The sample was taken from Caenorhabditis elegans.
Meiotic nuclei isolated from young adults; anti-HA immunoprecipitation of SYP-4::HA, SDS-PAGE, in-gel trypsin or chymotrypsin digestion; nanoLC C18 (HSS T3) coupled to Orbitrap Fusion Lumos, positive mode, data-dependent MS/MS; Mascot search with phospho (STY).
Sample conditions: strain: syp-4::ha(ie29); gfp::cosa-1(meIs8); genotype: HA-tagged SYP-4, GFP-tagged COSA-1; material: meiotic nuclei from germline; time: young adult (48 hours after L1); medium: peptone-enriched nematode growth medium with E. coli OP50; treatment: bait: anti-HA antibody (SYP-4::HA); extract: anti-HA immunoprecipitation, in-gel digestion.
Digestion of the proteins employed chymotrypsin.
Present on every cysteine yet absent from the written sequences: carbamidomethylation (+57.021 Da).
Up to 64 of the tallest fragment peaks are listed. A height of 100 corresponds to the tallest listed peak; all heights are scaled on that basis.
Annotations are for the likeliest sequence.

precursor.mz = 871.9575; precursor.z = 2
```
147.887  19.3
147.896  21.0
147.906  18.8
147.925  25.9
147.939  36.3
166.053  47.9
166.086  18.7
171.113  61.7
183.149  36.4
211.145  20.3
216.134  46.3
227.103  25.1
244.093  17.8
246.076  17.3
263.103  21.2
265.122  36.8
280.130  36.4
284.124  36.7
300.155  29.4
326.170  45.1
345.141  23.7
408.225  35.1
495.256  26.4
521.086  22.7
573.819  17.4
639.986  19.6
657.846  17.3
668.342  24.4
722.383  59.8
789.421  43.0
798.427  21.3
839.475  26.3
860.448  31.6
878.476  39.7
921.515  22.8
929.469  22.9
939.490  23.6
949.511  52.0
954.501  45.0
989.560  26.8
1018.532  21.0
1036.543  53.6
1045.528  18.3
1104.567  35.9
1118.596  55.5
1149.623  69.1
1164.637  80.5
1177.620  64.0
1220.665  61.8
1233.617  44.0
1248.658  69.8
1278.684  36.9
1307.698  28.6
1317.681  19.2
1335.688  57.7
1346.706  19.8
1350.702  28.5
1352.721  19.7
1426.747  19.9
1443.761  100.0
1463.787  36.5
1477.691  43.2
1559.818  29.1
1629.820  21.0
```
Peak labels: 166.086 y1 | 280.130 y2 | 408.225 y3 | 495.256 y4 | 989.560 y9 | 1118.596 y10 | 1233.617 y11 | 1346.706 y12 | 1443.761 y13 | 722.383 y13^2 | 1629.820 y15 | 171.113 b2 | 300.155 b3 | 1177.620 b11 | 1248.658 b12 | 1335.688 b13 | 668.342 b13^2 | 1463.787 b14 | 789.421 b15^2 | 263.103 y2-NH3 | 1317.681 b13-H2O | 1559.818 b15-H2O | 1149.623 a11 | 1220.665 a12 | 1307.698 a13 | 183.149 internal-PI-CO | 211.145 internal-PI | 216.134 internal-SK | 227.103 internal-EP | 284.124 internal-GEP | 326.170 internal-PID
Putative IDs:
- IGEPIDERGPIASKNF - 99%
Modified residues: none
Chemical formula: C77H123N21O25
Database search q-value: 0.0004
Taxon: Caenorhabditis elegans
Neutral mass: 1741.900 Da
Termini: one end was not made by the enzyme
Order taken from the database: R8-I11